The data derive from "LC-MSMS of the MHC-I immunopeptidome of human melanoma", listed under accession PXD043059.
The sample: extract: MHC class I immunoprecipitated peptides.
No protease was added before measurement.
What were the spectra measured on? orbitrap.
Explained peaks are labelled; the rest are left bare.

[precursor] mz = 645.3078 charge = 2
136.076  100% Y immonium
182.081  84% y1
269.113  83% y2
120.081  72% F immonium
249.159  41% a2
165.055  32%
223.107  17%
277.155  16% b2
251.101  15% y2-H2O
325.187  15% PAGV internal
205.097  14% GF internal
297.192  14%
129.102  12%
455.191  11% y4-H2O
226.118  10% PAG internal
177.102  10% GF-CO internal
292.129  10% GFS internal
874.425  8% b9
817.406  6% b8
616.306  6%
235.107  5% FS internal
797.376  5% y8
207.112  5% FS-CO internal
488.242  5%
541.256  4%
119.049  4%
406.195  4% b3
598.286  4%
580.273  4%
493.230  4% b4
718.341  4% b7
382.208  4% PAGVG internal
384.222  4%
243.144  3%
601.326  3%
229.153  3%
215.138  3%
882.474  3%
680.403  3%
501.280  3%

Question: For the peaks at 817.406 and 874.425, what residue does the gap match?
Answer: A residue mass of 57.021, that of glycine (G), matches the observed gap of 57.019.

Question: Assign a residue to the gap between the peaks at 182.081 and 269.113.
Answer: The residue mass of serine (S) is 87.032, which matches the gap of 87.032.

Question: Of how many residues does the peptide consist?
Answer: The peptide is 12 residues long.

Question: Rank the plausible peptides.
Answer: YLESPAGVGFSY - confident, 99%

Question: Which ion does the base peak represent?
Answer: mz=136.076; ion=Y immonium; description=the immonium ion of tyrosine